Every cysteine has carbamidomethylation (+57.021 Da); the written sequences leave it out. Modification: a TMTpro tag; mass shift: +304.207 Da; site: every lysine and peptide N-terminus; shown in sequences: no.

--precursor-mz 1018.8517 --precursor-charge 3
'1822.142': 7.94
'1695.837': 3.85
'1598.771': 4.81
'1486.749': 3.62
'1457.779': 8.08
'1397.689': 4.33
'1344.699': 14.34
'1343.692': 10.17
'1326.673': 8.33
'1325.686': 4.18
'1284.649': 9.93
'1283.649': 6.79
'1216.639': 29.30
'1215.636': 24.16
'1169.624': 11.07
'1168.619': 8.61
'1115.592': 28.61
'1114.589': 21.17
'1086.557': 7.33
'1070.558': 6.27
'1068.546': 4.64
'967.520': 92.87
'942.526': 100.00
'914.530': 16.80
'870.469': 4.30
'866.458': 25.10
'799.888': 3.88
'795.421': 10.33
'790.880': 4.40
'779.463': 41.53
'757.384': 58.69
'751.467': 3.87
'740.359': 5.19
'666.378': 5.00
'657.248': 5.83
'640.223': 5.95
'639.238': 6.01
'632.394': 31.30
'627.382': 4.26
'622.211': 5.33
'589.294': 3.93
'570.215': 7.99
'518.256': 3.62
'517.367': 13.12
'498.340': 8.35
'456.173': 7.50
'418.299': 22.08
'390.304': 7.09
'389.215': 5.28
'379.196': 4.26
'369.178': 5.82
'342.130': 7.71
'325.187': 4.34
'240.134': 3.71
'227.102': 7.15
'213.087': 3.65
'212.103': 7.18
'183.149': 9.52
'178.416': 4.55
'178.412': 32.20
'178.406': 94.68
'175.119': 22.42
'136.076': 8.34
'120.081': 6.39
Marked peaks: 175.119 is y1 +R | 389.215 is y3 +VD | 518.256 is y4 +E | 589.294 is y5 +A | 757.384 is y7 +PA | 379.196 is y7²⁺ | 870.469 is y8 +I | 967.520 is y9 +P | 1114.589 is y10 +F | 1215.636 is y11 +T | 1343.692 is y12 +Q | 418.299 is b1 +I | 517.367 is b2 +V | 632.394 is b3 +D | 779.463 is b4 +F | 942.526 is b5 +Y | 1168.619 is b7 +PE | 1283.649 is b8 +D | 1397.689 is b9 +N | 1598.771 is b11 +NS | 740.359 is y7-NH3 | 1325.686 is y12-H2O | 1326.673 is y12-NH3 | 390.304 is a1 | 751.467 is a4 | 914.530 is a5 | 227.102 is internal PE | 240.134 is internal PAA | 342.130 is internal PED | 369.178 is internal PAAE | 456.173 is internal PEDN | 570.215 is internal PEDNN | 657.248 is internal PEDNNS | 120.081 is imm. F | 136.076 is imm. Y | 1115.592 is y10+i | 1169.624 is b7+i | 1216.639 is y11+i | 1284.649 is b8+i | 1344.699 is y12+i
Best hit: IVDFYPEDNNSLQTFPIPAAEVDR
P(correct): 0.99
PTMs: only the fixed ones
Calculated mass: 3053.5307 Da
Precursor mass error: +0.9 ppm
Explained intensity: 71%
Bonds covered: 19 of 23
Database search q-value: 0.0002
Protein: Nuclear receptor 2C2-associated protein (NR2C2AP, Q86WQ0)
Measured neutral mass: 3053.533 Da

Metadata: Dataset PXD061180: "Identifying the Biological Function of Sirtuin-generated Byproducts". Species of origin: Homo sapiens. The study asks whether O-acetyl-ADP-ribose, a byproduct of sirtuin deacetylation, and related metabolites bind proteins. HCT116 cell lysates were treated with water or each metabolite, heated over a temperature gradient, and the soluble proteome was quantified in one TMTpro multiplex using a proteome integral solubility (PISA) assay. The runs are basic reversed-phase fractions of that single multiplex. Recorded for this sample: strain: HCT116; material: cell lysate; extract: soluble fraction after 48-58 °C heat gradient; multiplexed treatments: water control, O-acetyl-ADP-ribose, ADP-ribose, nicotinamide, NAD, AMP (1 mM each). Enzymatic digestion was performed using trypsin. These are HCD spectra acquired on Orbitrap Fusion Lumos.